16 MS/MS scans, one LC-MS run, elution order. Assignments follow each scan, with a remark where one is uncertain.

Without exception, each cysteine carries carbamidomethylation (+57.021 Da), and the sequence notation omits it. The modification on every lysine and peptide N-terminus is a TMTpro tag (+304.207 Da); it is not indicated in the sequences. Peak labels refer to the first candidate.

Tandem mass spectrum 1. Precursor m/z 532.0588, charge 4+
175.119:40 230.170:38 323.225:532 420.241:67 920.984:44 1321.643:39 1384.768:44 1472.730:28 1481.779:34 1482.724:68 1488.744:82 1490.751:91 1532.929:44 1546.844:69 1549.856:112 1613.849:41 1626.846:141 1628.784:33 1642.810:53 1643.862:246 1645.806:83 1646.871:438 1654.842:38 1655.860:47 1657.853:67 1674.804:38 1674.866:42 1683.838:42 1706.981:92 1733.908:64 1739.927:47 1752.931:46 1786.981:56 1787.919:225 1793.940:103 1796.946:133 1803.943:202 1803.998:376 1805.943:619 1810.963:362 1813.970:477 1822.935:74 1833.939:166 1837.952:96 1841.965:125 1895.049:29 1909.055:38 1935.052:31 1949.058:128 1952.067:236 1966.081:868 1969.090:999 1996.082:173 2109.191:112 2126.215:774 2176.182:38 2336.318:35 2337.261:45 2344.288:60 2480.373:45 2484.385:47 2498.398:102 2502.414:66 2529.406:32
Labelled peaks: -
Possible identities: unassigned
Observed mass: 2124.206 Da

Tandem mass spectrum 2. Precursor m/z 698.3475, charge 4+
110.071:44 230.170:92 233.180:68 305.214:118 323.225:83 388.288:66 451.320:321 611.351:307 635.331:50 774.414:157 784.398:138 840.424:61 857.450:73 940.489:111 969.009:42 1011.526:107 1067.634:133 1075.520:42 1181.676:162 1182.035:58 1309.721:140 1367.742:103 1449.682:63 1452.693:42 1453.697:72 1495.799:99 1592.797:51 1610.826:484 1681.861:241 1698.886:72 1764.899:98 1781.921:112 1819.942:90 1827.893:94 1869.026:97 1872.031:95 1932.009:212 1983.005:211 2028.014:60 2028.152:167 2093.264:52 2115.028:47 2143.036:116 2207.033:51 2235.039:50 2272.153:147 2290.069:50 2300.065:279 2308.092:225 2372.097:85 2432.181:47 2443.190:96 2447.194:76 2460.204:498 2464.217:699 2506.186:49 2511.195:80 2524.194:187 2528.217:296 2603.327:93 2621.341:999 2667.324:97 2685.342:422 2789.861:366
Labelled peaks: -
Possible identities: no peptide assigned
Observed mass: 2789.361 Da

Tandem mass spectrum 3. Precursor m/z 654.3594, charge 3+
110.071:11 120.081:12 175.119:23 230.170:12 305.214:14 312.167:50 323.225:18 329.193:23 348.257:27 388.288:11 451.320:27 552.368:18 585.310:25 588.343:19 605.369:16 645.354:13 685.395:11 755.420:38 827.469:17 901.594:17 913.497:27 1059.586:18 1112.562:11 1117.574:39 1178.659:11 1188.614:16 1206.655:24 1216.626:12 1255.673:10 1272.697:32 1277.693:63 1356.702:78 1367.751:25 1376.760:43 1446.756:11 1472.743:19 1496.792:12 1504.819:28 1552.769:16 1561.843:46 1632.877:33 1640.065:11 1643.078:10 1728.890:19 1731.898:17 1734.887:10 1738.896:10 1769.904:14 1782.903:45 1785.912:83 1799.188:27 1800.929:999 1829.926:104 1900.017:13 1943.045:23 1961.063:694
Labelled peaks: -
Possible identities: no confident match
Observed mass: 1960.056 Da

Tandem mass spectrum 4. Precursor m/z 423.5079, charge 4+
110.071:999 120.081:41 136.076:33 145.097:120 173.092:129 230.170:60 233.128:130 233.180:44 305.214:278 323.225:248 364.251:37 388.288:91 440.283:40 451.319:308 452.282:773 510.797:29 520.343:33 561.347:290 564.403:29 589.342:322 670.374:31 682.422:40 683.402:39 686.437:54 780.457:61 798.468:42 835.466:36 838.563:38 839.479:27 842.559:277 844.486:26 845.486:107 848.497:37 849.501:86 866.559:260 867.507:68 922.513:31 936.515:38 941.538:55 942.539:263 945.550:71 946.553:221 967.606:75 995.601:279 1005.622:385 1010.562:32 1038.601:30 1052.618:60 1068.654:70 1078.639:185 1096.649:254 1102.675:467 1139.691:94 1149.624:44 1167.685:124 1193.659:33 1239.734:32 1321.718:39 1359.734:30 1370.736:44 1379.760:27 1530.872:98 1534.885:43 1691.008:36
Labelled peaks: -
Possible identities: unidentified
Observed mass: 1690.002 Da

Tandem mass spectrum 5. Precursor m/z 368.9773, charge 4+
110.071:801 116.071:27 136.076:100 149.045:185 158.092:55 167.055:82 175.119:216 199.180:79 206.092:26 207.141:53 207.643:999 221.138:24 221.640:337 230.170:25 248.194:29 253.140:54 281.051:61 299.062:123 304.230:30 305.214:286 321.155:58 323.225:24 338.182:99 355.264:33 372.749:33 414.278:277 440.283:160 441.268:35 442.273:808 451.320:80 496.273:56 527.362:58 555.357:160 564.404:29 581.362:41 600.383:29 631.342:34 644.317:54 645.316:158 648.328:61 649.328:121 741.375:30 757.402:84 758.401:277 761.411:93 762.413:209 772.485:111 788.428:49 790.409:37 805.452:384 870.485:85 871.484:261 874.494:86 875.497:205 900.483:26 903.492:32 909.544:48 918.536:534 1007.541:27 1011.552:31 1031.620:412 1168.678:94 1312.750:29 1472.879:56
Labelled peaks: 110.07 [immonium H], 158.09 [y1-NH3], 175.12 [y1], 221.64 [b1²⁺], 305.21 [whole tag], 338.18 [internal LHS], 414.28 [a1], 442.27 [b1], 527.36 [a2], 555.36 [b2], 581.36 [y4], 918.54 [y7], 1031.62 [y8], 1472.88 [prec]
Possible identities:
1. HLHSIRHLR [60%]
Observed mass: 1471.880 Da

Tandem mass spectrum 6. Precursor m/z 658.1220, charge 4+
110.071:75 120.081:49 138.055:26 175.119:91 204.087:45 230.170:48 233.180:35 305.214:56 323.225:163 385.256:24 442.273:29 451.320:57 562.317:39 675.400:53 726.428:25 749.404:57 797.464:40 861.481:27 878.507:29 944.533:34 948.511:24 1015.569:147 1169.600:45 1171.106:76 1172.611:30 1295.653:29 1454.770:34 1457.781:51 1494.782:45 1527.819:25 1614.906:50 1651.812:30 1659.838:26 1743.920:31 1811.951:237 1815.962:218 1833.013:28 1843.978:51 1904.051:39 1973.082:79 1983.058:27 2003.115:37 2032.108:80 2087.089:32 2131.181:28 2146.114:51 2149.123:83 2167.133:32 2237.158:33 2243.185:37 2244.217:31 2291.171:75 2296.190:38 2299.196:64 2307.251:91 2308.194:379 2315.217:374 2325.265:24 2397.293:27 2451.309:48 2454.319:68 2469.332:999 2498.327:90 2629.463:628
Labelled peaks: -
Possible identities: no reliable match
Observed mass: 2628.459 Da

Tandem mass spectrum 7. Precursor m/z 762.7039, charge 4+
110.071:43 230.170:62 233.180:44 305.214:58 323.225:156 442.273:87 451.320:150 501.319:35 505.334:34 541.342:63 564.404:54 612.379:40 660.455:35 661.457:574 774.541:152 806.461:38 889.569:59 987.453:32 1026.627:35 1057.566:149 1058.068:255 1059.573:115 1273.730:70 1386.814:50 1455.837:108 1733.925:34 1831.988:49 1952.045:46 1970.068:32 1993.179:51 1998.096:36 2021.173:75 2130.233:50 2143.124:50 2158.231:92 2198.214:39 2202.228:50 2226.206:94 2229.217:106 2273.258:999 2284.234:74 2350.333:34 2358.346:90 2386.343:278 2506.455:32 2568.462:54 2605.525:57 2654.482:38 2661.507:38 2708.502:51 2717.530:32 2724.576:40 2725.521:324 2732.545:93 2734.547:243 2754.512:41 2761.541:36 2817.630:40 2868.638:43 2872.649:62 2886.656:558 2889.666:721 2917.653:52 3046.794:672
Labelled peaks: -
Possible identities: not identified
Observed mass: 3046.786 Da

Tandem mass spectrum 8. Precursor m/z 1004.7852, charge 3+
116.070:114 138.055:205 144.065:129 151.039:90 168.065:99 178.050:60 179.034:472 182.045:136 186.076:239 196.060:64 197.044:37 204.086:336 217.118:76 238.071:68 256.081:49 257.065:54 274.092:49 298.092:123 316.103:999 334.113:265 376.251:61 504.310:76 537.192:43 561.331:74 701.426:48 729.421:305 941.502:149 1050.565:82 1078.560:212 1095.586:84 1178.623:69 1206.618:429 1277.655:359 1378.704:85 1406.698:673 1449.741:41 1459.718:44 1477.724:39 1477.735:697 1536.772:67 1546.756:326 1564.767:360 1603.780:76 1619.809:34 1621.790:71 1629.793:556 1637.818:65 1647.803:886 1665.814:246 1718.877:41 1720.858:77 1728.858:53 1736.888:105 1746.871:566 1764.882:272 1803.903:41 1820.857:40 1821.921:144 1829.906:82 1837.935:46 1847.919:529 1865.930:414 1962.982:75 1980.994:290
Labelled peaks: -
Possible identities: unassigned
Observed mass: 3011.334 Da

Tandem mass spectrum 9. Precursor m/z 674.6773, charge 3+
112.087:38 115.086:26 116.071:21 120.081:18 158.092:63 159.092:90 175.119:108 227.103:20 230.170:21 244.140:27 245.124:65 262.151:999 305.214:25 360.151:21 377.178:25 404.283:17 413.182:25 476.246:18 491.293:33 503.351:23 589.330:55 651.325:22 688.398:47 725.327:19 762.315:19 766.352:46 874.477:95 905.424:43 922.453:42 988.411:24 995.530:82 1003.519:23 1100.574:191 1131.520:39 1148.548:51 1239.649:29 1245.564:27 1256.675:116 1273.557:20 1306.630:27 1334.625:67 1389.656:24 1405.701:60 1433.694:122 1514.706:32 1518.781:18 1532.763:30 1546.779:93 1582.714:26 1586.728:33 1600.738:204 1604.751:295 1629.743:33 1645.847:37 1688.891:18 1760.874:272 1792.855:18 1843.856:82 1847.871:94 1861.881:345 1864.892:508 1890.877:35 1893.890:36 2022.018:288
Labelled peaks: -
Possible identities: unknown
Observed mass: 2021.010 Da

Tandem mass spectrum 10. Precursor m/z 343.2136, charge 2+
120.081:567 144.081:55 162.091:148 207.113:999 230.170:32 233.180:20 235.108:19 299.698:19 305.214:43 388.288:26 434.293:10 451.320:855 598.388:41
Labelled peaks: -
Possible identities: unidentified
Observed mass: 684.413 Da

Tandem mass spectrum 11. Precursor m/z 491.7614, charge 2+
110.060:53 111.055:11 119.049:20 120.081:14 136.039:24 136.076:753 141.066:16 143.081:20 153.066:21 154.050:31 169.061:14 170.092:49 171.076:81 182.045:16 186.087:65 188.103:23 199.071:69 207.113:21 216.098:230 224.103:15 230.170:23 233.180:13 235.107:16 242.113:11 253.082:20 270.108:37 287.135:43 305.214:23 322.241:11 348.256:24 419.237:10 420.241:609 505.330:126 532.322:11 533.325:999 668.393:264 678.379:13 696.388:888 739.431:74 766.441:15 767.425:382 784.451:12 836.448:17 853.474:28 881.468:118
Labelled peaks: -
Possible identities: no peptide assigned
Observed mass: 981.508 Da

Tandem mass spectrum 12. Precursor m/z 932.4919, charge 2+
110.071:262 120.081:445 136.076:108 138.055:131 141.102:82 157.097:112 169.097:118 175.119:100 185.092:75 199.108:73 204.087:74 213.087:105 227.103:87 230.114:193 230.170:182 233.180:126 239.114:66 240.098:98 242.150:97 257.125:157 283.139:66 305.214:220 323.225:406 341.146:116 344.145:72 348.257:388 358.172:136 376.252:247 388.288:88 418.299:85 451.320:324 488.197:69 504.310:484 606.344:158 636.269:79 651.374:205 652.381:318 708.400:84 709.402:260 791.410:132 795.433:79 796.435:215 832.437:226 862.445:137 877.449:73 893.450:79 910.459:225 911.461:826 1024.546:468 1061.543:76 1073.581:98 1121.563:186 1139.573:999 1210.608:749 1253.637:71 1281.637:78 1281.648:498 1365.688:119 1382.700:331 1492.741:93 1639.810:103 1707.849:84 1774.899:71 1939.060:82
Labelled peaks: -
Possible identities: no confident match
Observed mass: 1862.969 Da

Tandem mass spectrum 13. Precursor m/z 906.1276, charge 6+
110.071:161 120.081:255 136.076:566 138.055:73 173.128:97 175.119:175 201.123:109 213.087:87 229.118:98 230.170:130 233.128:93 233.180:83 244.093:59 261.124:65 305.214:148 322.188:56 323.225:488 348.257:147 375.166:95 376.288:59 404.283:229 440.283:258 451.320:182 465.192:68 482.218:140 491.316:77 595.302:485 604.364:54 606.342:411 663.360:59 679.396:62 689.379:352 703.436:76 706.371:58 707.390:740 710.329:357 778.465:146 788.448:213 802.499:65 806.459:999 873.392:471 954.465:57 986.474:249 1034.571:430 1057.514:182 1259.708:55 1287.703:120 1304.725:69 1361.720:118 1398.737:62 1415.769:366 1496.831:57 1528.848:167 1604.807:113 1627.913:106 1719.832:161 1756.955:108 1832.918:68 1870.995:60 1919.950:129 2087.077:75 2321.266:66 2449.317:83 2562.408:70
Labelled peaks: -
Possible identities: not identified
Observed mass: 5430.722 Da

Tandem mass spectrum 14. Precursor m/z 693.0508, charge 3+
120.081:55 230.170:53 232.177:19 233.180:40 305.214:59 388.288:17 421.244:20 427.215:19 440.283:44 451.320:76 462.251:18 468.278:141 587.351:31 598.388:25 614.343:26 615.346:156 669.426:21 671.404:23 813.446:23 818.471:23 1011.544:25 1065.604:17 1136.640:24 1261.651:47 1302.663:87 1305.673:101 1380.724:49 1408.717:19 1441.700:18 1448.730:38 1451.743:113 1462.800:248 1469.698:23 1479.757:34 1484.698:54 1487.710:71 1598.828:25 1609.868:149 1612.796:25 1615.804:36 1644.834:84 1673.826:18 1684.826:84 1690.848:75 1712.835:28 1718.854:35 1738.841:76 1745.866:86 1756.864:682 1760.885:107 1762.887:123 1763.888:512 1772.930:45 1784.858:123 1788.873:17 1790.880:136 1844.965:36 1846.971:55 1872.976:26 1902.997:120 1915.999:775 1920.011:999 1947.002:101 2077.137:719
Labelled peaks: -
Possible identities: unassigned
Observed mass: 2076.131 Da

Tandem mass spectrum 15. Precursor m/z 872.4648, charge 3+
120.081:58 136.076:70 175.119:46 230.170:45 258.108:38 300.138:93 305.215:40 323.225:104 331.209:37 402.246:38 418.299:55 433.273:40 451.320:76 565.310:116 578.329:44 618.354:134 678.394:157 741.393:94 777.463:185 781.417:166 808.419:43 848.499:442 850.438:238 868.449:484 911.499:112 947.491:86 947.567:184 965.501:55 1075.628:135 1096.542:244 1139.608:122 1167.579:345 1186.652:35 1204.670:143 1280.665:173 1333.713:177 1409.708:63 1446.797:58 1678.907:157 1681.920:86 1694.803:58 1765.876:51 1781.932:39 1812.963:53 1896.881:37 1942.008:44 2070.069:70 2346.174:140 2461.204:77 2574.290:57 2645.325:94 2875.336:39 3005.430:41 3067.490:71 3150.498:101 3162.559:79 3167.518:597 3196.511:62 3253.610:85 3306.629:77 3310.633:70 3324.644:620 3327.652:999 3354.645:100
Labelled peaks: -
Possible identities: unassigned
Observed mass: 2614.373 Da

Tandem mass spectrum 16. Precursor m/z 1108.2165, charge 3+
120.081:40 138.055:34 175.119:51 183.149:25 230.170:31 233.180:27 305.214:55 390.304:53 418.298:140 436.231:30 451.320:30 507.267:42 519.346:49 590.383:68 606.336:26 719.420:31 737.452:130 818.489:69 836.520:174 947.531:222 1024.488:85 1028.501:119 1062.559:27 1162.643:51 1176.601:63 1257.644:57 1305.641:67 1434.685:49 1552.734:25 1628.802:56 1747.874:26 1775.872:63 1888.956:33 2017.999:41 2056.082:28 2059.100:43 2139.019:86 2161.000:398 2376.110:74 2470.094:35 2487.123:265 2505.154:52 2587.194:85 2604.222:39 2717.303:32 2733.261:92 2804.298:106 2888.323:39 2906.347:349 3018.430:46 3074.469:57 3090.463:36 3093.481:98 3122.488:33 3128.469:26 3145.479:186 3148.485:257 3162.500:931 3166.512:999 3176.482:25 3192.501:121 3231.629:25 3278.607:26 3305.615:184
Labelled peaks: -
Possible identities: none found
Observed mass: 3321.628 Da

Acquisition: The sample derives from Rattus norvegicus. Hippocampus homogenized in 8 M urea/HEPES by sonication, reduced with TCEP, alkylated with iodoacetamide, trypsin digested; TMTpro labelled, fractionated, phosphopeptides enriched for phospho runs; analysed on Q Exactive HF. Sample details: material: hippocampus; time: aged (70 weeks old at start); tmt mix: ethanol gavage and water gavage rats; fraction: 2. Proteins were subjected to digestion with trypsin. Source instrument: Q Exactive HF.